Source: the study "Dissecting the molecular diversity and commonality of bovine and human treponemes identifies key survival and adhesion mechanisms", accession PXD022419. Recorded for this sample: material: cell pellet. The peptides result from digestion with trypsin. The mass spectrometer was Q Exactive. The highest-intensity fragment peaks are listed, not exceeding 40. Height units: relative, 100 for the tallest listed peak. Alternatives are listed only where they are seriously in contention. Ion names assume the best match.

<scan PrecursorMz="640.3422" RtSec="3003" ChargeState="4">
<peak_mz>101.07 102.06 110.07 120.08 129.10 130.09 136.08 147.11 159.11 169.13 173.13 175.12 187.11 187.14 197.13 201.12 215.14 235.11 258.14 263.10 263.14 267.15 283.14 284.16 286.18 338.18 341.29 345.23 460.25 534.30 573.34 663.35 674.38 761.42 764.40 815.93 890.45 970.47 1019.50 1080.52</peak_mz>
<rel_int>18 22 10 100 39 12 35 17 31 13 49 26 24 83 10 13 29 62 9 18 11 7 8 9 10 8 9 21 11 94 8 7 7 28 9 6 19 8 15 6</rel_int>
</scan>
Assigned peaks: 102.06 is E immonium; 136.08 is Y immonium; 175.12 is y1; 187.14 is a2; 197.13 is b2-H2O; 215.14 is b2; 284.16 is b3-H2O; 286.18 is int. SVV; 338.18 is y2; 534.30 is y4; 663.35 is y5; 764.40 is y6
Interpretation: TLSVVVDNTPPKAEIETTEPVYR (fairly high, 90%)
Mods: none | Elemental formula: C113H184N28O39 | Calculated monoisotopic mass: 2557.3275 Da | Precursor mass error: +4.7 ppm | Matched intensity: 37% | Source protein: Ig-like domain-containing protein (TPHV1_120073, A0A0B7GQT3)
Likely interfering peptide: DFEESTIDGIR (2+), giving 263.10 is b2; 345.23 is y3; 460.25 is y4; 573.34 is y5; 674.38 is y6; 761.42 is y7; 890.45 is y8; 1019.50 is y9